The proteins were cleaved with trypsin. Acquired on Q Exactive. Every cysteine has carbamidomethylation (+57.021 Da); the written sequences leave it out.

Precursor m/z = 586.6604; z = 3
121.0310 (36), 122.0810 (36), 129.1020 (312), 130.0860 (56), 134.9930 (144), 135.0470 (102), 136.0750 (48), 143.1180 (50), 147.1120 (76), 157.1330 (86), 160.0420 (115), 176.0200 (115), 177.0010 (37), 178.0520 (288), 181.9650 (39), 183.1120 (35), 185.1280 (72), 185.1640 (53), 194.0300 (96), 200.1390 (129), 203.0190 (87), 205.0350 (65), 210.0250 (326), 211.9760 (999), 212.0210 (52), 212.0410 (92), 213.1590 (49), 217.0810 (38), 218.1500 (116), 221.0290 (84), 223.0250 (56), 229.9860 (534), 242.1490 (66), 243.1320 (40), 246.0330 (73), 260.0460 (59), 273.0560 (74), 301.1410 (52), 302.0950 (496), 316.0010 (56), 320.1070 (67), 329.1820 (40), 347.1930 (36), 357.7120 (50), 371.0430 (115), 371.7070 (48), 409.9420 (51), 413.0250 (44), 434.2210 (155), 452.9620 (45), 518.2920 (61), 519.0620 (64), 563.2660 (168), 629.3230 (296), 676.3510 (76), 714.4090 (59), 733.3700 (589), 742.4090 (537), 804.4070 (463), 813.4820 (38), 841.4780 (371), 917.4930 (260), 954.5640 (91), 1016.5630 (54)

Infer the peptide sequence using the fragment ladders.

A precursor at m/z 586.6604 with charge 3+ means a neutral mass of 1756.959 Da.

In the y series, reading runs from the C-terminus and begins at water plus a proton (19.018):
y1 147.1120: +128.0942 = K
y2 218.1500: +71.0380 = A
y3 347.1930: +129.0430 = E
y4 434.2210: +87.0280 = S
y5 563.2660: +129.0450 = E
y6 676.3510: +113.0850 = L/I
y7 733.3700: +57.0190 = G
y8 804.4070: +71.0370 = A
y9 917.4930: +113.0860 = L/I
y10 1016.5630: +99.0700 = V
Gap between the last y ion and the whole peptide (MH+): 741.40 = a stretch that the mass alone does not identify

b series, N-terminal end first, starting from the mass of a proton (1.007):
b ion 629.3230: +628.3157 = a stretch that the mass alone does not identify
b ion 742.4090: +113.0860 = L/I
b ion 841.4780: +99.0690 = V
b ion 954.5640: +113.0860 = L/I

Sequence with mass gaps: {628.3157}LVLAGLESEAK. Mass does not tell L from I, so L stands for either.

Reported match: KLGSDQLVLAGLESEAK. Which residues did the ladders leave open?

- KLGSDQ: calculated 628.318, observed 628.3157
The peptide's calculated mass is 1756.957 Da.

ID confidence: 99%
Matched peaks: 733.3700 y7, 742.4090 b7, 804.4070 y8, 841.4780 b8, 129.1020 y1-H2O, 629.3230 b6, 917.4930 y9, 563.2660 y5, 434.2210 y4, 200.1390 y2-H2O, 218.1500 y2, 954.5640 b9, 676.3510 y6, 147.1120 y1, 242.1490 internal LAG, 714.4090 a7, 130.0860 y1-NH3, 1016.5630 y10, 371.7070 b7++, 329.1820 y3-H2O, 813.4820 a8, 347.1930 y3